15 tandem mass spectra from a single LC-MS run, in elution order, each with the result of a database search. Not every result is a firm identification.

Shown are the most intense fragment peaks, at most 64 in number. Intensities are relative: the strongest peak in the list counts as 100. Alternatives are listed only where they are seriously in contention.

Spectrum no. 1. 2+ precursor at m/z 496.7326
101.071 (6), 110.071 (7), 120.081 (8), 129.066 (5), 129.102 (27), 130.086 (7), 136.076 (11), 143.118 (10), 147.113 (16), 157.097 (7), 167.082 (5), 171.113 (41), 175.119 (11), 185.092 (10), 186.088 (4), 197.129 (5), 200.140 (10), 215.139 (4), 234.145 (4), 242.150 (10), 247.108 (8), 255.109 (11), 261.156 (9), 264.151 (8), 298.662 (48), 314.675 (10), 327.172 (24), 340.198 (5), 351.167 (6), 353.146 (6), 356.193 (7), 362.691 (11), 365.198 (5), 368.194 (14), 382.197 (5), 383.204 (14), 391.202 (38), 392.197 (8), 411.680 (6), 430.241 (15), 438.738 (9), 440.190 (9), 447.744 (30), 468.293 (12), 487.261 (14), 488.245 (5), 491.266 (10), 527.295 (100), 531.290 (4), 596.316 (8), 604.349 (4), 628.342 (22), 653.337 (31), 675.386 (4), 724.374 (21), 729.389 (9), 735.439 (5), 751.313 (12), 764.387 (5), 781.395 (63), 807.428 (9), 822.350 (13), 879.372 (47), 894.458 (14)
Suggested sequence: IGAGS(+79.97)PPGTR, almost certain
Modified residues: phosphorylation on S5
Formula: C38H66N13O16P
Bond coverage: 6 of 9
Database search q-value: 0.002
Fragment matches:
y1: 175.119
y4: 430.241
y5: 527.295
y5^2: 264.151
y7: 751.313
y8: 822.350
y8^2: 411.680
y9: 879.372
y9^2: 440.190
b2: 171.113
b3: 242.150
y6-H3PO4: 596.316
y6-H3PO4^2: 298.662
y7-H3PO4: 653.337
y7-H3PO4^2: 327.172
y8-H3PO4: 724.374
y8-H3PO4^2: 362.691
y9-H3PO4: 781.395
y9-H3PO4^2: 391.202
b5-H3PO4: 368.194
a2: 143.118
precursor-H3PO4^2: 447.744
int GA-CO: 101.071
int GA: 129.066
int GAG: 186.088

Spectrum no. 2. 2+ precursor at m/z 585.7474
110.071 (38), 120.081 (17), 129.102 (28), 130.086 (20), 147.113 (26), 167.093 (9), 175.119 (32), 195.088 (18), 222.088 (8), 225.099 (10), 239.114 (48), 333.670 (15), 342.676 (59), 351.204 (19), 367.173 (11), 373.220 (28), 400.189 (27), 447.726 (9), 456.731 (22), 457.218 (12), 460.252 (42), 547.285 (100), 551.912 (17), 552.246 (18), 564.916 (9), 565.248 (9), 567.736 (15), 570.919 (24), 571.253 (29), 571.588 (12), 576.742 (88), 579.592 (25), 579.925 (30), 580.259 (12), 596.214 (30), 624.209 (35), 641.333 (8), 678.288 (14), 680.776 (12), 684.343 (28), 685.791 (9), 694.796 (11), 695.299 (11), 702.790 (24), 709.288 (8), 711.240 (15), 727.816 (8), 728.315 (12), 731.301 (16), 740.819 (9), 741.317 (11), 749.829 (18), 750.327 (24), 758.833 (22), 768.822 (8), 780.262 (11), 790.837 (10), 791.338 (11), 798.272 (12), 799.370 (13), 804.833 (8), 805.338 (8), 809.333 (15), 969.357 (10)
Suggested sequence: C(+39.99)DLDHSSPTR, more likely than not
Fragment matches:
y1: 175.119
y3: 373.220
y4: 460.252
y5: 547.285
y6: 684.343
y6^2: 342.676
y7: 799.370
y7^2: 400.189
y8^2: 456.731
b5: 624.209
b6: 711.240
b7: 798.272
y6-H2O^2: 333.670
y8-H2O^2: 447.726
b7-H2O: 780.262
a5: 596.214
precursor-H2O^2: 576.742
int HS: 225.099
imm H: 110.071

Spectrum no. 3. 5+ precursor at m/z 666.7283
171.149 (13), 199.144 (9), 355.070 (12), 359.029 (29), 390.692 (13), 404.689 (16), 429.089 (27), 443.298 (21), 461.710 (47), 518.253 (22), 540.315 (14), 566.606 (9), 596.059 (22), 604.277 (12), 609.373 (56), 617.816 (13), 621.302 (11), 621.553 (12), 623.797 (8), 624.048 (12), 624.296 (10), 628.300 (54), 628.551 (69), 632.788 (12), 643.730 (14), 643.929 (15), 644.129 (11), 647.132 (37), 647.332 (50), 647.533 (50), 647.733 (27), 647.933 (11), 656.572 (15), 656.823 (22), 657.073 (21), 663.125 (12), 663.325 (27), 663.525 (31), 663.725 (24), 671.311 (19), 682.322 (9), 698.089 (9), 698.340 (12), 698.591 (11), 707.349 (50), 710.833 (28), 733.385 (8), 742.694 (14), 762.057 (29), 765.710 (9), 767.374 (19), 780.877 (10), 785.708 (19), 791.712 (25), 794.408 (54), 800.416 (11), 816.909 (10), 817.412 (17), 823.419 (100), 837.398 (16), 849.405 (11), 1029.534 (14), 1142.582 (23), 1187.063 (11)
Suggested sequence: RPSTNDHNLGDGVGLVHSNTATEHIPS(+79.97)PAKK, highly likely
Modified residues: phosphorylation on S27
Formula: C137H222N45O50P
Bond coverage: 15 of 30
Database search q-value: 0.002
Fragment matches:
y4: 443.298
y6: 707.349
y14^2: 780.877
y15^2: 849.405
y15^3: 566.606
y22^3: 765.710
b6: 671.311
b7^2: 404.689
b8^2: 461.710
b9^2: 518.253
b11^2: 604.277
b12^2: 632.788
b13^2: 682.322
b14^2: 710.833
b15^2: 767.374
b16^2: 816.909
b23^2: 1187.063
b23^3: 791.712
b24^3: 837.398
y6-H3PO4: 609.373
y11-NH3^2: 621.302
y15-H3PO4^2: 800.416
precursor-H3PO4^5: 647.132
precursor-H2O^5: 663.125
precursor-NH3^5: 663.325
precursor-H3PO4^5 M+1: 647.332
precursor-H3PO4^5 M+2: 647.533
precursor-H3PO4^5 M+3: 647.733
precursor-NH3^5 M+1: 663.525
precursor-NH3^5 M+2: 663.725
b16^2 M+1: 817.412

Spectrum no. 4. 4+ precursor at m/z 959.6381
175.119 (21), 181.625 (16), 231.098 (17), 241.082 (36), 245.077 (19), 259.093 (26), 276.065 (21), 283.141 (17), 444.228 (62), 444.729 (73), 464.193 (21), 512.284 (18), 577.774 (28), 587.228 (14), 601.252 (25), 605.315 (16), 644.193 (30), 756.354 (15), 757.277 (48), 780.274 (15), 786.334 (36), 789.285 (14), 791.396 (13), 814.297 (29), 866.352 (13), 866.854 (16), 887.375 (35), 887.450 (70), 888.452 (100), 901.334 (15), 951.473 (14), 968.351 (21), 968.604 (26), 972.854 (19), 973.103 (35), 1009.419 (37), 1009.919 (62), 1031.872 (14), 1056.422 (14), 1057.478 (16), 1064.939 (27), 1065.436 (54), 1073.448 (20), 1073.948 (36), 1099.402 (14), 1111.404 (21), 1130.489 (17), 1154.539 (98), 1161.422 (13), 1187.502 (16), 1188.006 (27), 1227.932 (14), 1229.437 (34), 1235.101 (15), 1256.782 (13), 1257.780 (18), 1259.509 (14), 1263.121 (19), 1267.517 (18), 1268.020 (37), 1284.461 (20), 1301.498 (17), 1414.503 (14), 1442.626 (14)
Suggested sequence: C(+57.02)DC(+57.02)HALGSTNGQC(+57.02)DIQTGQC(+57.02)EC(+57.02)QPGITGQHC(+57.02)ER picked at isotope +1, highly likely
Modified residues: carbamidomethylation on C1, carbamidomethylation on C3, carbamidomethylation on C13, carbamidomethylation on C20, carbamidomethylation on C22 and carbamidomethylation on C31
Formula: C146H232N52O58S6
Bond coverage: 19 of 32
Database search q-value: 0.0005
Fragment matches:
y1: 175.119
y3: 464.193
y4: 601.252
y6: 786.334
y7: 887.375
y9: 1057.478
y10: 1154.539
y10^2: 577.774
y12: 1442.626
y14^2: 866.352
y17^2: 1009.419
y18^2: 1073.448
y20^2: 1187.502
y21^2: 1267.517
b2: 276.065
b5: 644.193
b6: 757.277
b7: 814.297
b8: 901.334
b11^2: 587.228
b12: 1301.498
y18-NH3^2: 1064.939
b10-NH3: 1099.402
b14-NH3^2: 780.274
int QPG: 283.141
y14^2 M+1: 866.854
y17^2 M+1: 1009.919
y18-NH3^2 M+1: 1065.436
y18^2 M+1: 1073.948
y20^2 M+1: 1188.006
y21^2 M+1: 1268.020

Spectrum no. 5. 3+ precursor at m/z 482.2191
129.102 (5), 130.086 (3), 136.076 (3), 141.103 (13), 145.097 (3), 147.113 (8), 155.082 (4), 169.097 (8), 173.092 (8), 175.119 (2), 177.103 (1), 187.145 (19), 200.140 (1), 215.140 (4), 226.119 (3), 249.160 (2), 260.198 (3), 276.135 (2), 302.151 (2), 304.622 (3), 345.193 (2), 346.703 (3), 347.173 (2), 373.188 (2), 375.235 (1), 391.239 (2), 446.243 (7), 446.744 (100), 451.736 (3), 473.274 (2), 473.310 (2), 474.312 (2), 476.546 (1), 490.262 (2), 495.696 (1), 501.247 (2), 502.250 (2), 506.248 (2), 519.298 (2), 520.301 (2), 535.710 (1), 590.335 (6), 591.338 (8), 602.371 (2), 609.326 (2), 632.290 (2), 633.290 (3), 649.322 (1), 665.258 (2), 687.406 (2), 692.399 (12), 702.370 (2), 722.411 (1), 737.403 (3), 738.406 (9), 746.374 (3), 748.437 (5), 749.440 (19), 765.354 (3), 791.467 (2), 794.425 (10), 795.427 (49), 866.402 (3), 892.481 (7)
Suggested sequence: NIQVDSPYDISR with a calcium ion in place of two protons (+37.947 Da); the site is not settled, less likely
Fragment matches:
y1: 175.119
y3: 375.235
y4: 490.262
y8^2: 495.696
a2: 200.140
precursor-NH3^3: 476.546
imm Y: 136.076

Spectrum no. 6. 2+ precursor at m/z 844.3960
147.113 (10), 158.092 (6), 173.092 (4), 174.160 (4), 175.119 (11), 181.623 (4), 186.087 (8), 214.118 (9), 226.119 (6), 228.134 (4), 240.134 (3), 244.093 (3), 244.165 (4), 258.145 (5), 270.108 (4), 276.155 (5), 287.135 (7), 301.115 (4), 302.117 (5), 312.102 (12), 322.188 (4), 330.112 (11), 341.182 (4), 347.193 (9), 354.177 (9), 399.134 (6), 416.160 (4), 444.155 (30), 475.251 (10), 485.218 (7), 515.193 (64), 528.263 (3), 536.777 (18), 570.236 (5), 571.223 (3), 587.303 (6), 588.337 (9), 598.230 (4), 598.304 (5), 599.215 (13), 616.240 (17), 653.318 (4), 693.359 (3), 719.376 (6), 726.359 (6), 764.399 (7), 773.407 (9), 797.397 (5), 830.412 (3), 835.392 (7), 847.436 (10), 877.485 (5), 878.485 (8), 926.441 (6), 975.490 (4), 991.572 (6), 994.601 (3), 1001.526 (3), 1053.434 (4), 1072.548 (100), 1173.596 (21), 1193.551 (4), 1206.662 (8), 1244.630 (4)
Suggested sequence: C(+39.99)SVNATPQQMLQAEK, more likely than not
Fragment matches:
y1: 147.113
y2: 276.155
y3: 347.193
y4: 475.251
y5: 588.337
y6: 719.376
y7: 847.436
y8: 975.490
y9: 1072.548
y9^2: 536.777
y10: 1173.596
y10^2: 587.303
y11: 1244.630
b3: 330.112
b4: 444.155
b5: 515.193
b6: 616.240
y2-H2O: 258.145
y7-NH3: 830.412
y9-NH3^2: 528.263
b3-H2O: 312.102
b6-H2O: 598.230
b6-NH3: 599.215
a3: 302.117
a4: 416.160
precursor-H2O^2: 835.392
int NA-CO: 158.092
int AT: 173.092
int NA: 186.087
int VN: 214.118
int PQ: 226.119
int NAT: 287.135
int PQQ: 354.177
int PQQM: 485.218
int PQQML: 598.304
int PQQMLQ: 726.359

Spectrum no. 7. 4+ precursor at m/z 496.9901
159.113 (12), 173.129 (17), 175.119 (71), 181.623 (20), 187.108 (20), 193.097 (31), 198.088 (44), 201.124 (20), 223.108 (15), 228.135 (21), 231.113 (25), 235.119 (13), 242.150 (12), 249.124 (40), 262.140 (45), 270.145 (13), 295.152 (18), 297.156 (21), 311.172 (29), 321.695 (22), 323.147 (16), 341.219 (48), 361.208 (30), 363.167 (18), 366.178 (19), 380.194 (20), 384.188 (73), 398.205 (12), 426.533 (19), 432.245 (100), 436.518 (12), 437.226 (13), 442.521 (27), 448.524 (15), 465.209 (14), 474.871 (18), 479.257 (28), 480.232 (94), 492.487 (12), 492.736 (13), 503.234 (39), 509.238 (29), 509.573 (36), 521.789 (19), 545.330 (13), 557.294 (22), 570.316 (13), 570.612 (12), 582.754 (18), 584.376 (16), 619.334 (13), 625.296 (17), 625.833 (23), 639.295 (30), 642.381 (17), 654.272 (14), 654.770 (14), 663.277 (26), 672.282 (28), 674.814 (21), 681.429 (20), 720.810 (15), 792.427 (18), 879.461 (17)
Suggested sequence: EFPGFLENQKDPLAVDK with a calcium ion in place of two protons (+37.947 Da); the site is not settled, about even
Fragment matches:
y2: 262.140
y3: 361.208
y4: 432.245
y5: 545.330
y6: 642.381
y6^2: 321.695
b11^2: 672.282
b12^2: 720.810
b11-H2O^2: 663.277
a2: 249.124
precursor-H2O^4: 492.487
precursor-NH3^4: 492.736

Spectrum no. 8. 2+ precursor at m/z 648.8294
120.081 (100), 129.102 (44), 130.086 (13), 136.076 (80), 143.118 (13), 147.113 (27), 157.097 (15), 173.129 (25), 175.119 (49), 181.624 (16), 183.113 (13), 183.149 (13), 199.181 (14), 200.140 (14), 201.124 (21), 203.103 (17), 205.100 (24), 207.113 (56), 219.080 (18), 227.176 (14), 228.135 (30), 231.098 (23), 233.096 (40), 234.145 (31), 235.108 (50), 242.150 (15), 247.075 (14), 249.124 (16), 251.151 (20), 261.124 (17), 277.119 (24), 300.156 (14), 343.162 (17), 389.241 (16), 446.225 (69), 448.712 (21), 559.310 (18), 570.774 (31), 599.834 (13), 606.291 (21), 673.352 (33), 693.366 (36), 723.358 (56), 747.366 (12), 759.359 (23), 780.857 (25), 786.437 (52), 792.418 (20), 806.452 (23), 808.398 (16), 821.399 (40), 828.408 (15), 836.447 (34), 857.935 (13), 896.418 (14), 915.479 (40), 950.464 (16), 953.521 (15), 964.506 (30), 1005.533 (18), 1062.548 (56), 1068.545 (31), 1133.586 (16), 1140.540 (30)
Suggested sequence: YAFELNLPDSK, almost certain
Modified residues: none
Formula: C60H89N13O19
Bond coverage: 9 of 10
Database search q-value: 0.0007
Termini: one end was not made by the enzyme
Fragment matches:
y1: 147.113
y2: 234.145
y4: 446.225
y5: 559.310
y6: 673.352
y7: 786.437
y8: 915.479
y9: 1062.548
y10: 1133.586
b2: 235.108
y1-H2O: 129.102
y1-NH3: 130.086
b5-H2O: 606.291
a2: 207.113
imm F: 120.081
imm Y: 136.076

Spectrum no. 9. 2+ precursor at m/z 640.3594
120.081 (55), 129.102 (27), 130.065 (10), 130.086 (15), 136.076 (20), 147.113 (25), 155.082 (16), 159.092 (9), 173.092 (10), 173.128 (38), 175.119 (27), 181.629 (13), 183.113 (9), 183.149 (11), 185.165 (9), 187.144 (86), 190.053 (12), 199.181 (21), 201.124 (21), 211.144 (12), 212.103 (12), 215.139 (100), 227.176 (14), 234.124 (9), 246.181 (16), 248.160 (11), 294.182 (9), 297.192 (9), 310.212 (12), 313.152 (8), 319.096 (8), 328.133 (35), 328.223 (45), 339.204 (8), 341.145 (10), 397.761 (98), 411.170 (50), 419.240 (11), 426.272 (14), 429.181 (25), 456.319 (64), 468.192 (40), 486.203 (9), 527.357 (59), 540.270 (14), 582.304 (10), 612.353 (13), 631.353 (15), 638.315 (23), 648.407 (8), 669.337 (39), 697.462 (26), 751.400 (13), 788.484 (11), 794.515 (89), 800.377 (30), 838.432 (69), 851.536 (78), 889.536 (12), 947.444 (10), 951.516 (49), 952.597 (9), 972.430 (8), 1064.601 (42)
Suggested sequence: C(+39.99)LATGPGIAPIVK, more likely than not
Fragment matches:
y1: 147.113
y2: 246.181
y4: 456.319
y5: 527.357
y7: 697.462
y8: 794.515
y8^2: 397.761
y9: 851.536
y9^2: 426.272
b3: 328.133
b4: 429.181
b5: 486.203
y1-H2O: 129.102
y1-NH3: 130.086
b4-H2O: 411.170
b5-H2O: 468.192
precursor-H2O^2: 631.353
int GPG: 212.103
int PIV: 310.212
int TGPG: 313.152
int PGIA: 339.204

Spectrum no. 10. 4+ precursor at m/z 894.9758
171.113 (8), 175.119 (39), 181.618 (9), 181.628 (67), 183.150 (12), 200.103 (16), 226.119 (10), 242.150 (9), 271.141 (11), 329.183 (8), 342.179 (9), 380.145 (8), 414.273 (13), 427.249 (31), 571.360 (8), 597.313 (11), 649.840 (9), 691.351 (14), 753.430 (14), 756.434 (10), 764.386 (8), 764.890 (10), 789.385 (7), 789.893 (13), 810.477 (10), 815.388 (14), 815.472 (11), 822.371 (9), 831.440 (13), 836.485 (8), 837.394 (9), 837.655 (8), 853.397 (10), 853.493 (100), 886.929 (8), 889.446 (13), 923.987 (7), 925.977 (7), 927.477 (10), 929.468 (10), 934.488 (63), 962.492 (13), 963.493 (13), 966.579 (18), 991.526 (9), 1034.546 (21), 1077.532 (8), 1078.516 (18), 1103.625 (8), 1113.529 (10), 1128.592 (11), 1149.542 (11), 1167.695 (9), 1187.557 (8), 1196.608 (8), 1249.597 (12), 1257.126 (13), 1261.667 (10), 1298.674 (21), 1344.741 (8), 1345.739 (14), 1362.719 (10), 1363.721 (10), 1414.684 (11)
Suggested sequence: AQAALQAVSAVQSGNLSLPGAPSNEGAVLPGQSPVLR and a sodium ion in place of a proton (+21.982 Da), position not fixed by the fragments, about even
Fragment matches:
y1: 175.119
y5: 571.360
y7: 756.434
y8: 853.493
y8^2: 427.249
y9: 966.579
y13: 1344.741
y19^2: 934.488
y21^2: 1034.546
b2: 200.103
b3: 271.141
b4: 342.179
b8: 753.430
y15-NH3^2: 764.890
y19-NH3^2: 925.977
int PGA: 226.119
int AVSA: 329.183

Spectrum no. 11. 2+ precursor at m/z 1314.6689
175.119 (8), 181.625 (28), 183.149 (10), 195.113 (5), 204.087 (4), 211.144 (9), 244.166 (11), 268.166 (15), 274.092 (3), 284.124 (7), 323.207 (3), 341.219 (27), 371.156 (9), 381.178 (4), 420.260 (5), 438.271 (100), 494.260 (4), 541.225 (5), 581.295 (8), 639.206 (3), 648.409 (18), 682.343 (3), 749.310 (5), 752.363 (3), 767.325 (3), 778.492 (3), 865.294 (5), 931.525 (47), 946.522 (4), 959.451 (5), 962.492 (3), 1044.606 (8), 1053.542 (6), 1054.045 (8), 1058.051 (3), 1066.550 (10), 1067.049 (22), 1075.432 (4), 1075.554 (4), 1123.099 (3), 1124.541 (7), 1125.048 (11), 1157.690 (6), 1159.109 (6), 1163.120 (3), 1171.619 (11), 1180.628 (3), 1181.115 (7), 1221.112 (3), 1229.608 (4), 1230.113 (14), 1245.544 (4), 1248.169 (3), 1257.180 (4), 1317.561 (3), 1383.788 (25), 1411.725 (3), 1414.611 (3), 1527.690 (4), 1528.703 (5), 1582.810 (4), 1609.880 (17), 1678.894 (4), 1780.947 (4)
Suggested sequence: GIPLPTGDTS(+79.97)PEPELLPGEPLPPPK, highly likely / GIPLPTGDT(+79.97)SPEPELLPGEPLPPPK, less likely
The peaks do not settle the modification site.
Modified residues: phosphorylation on S10
Formula: C117H187N26O40P
Bond coverage: 12 of 24
Protein: Eukaryotic translation initiation factor 3 subunit G (Eif3g, G3H6E1)
Position in protein: 33-57
Organism: Cricetulus griseus
Fragment matches, taking the likeliest candidate:
y2: 244.166
y3: 341.219
y4: 438.271
y6: 648.409
y9: 931.525
y10: 1044.606
y11: 1157.690
y13: 1383.788
y15: 1609.880
y21^2: 1124.541
y23^2: 1229.608
b3: 268.166
b12: 1245.544
y3-H2O: 323.207
y4-H2O: 420.260
y16-H3PO4: 1678.894
y21-H3PO4^2: 1075.554
y23-H3PO4^2: 1180.628
int IP-CO: 183.149
int PP: 195.113
int IP: 211.144
int PGE: 284.124
int PTGD: 371.156
int PGEP: 381.178
int PGEPL: 494.260
int PLPTGD: 581.295
int PTGDTS(+79.97): 639.206
y21^2 M+1: 1125.048

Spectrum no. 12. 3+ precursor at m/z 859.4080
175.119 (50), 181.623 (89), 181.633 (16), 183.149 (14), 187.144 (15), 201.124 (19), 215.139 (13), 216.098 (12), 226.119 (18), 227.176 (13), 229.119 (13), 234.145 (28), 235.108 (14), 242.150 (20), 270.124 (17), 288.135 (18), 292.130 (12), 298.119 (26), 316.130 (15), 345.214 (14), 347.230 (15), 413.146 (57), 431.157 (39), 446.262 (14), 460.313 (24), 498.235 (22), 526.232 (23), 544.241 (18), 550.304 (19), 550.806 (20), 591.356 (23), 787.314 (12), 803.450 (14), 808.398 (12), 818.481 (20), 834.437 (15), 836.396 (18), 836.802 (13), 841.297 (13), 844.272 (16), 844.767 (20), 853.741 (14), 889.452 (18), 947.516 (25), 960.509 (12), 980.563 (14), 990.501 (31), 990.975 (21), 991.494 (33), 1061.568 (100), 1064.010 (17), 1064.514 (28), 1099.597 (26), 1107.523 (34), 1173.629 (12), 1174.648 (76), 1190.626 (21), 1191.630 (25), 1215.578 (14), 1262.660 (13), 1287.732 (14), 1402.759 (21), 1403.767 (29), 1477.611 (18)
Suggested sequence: FSQSFSDALIDEDPQAALEELTK, carrying a sodium ion in place of a proton (+21.982 Da) at an undetermined site, less likely
Fragment matches:
y7: 803.450
y10: 1099.597
y10^2: 550.304
y16^2: 889.452
y19^2: 1064.010
y20^2: 1107.523
b2: 235.108
b13: 1477.611
y10^2 M+1: 550.806
y19^2 M+1: 1064.514

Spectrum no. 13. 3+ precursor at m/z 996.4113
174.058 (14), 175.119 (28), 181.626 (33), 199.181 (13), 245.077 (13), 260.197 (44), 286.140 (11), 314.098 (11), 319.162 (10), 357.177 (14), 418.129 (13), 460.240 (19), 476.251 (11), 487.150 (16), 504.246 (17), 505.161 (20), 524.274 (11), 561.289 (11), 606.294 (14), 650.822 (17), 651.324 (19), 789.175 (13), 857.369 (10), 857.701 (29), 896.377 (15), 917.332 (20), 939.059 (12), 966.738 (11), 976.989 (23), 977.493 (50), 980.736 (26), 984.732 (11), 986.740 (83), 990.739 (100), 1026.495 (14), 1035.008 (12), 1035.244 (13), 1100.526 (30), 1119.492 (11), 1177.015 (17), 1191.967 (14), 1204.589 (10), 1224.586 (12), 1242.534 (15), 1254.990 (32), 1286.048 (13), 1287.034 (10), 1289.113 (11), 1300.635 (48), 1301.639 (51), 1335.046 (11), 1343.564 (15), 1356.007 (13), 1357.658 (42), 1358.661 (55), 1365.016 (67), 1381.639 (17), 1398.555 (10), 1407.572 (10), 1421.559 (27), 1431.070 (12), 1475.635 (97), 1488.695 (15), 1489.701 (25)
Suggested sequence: none found

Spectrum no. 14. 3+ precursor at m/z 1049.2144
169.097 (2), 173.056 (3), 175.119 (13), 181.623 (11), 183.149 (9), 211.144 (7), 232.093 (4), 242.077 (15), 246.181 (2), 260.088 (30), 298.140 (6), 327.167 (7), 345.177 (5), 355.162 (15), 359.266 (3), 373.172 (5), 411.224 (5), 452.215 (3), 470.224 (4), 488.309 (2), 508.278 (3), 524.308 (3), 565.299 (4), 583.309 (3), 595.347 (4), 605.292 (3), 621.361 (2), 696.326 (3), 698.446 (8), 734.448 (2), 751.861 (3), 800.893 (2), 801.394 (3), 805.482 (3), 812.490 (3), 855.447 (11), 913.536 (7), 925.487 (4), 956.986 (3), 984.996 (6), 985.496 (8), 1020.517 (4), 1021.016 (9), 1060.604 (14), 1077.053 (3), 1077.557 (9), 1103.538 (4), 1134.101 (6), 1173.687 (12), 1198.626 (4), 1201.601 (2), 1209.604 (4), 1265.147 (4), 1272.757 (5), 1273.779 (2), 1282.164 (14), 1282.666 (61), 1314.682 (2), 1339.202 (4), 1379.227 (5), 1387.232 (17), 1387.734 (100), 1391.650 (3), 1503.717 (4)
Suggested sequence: none found

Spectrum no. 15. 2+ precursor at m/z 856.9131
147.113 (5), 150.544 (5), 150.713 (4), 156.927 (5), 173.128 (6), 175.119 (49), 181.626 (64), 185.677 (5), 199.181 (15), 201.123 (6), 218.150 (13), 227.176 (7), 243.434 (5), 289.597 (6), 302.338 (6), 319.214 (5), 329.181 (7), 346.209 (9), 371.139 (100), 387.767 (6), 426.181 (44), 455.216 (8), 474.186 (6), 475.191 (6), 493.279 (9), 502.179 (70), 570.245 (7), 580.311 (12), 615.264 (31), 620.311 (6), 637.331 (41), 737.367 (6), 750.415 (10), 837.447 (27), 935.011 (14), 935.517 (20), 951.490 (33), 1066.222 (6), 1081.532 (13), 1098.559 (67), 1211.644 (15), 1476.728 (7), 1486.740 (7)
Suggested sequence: C(+57.02)LN(-17.03)MIFNSIGSFQAK, more likely than not
Fragment matches:
y1: 147.113
y2: 218.150
y3: 346.209
y4: 493.279
y5: 580.311
y6: 637.331
y7: 750.415
y8: 837.447
y9: 951.490
y10: 1098.559
y11: 1211.644
b3: 371.139
b4: 502.179
b5: 615.264
y2-NH3: 201.123
y3-NH3: 329.181
y6-NH3: 620.311
y10-NH3: 1081.532
a4: 474.186

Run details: The sample derives from Cricetulus griseus. Conditions of this sample: strain: CHO-K1GS (non-antibody producing); material: cell pellet; medium: CD FortiCHO with 4 mM L-glutamine; treatment: cycloheximide before harvest; dose: 100 µg/ml for 5 min; time: 96 h (exponential phase). Digest: trypsin. Instrument and fragmentation method: Orbitrap Eclipse, HCD.